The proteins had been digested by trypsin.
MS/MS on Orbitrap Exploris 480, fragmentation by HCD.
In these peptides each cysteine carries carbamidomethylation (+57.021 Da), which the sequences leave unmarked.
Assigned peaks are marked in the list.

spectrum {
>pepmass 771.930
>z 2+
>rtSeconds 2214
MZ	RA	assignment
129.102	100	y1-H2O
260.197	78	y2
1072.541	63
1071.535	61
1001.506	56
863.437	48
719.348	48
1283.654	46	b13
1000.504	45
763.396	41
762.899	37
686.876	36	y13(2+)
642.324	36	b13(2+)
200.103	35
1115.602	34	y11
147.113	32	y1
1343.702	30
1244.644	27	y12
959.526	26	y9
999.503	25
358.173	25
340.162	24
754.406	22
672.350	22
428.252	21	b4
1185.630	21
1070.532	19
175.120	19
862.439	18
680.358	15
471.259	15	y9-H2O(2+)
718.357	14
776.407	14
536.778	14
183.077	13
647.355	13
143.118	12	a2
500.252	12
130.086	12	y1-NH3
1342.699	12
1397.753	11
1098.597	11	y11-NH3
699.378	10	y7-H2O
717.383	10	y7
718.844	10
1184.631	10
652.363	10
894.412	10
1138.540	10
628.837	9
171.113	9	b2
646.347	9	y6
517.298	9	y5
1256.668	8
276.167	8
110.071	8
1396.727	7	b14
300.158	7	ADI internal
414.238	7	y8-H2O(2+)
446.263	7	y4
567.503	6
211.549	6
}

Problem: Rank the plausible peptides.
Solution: AVKEGVNKAEAADIK, 0.99
Probably co-isolated: AQSAIAHSQSGINTR, 2+, precursor 770.89. Ions: 175.120 = y1, 200.103 = b2, 276.167 = y2, 358.173 = b4, 862.439 = y8, 999.503 = y9, 1070.532 = y10